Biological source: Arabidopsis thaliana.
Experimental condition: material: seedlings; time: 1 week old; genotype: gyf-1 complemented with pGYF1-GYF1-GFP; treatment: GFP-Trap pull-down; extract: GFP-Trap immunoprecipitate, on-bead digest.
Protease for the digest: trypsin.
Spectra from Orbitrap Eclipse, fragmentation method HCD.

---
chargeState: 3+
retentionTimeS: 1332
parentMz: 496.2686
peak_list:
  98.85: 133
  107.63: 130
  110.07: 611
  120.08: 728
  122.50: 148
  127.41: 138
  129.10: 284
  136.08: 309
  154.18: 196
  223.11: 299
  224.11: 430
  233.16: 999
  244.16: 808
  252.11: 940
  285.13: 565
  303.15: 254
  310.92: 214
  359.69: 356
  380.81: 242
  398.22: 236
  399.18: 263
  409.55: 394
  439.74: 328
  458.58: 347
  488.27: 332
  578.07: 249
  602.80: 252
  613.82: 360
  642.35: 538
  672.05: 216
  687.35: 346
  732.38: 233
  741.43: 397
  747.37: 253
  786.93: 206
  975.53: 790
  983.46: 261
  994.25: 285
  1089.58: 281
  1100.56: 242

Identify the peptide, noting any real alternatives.
IFHNPHVNVANPK (99%)

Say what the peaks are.
244.16 y2 +PK | 642.35 y6 | 741.43 y7 +V | 439.74 y8++ +H | 975.53 y9 +P | 488.27 y9++ | 1089.58 y10 +N | 613.82 y11++ +H | 409.55 y11+++ | 687.35 y12++ +F | 398.22 b3 +IFH | 129.10 y1-H2O | 233.16 a2 | 252.11 internal HN | 285.13 internal FH | 110.07 H immonium | 120.08 F immonium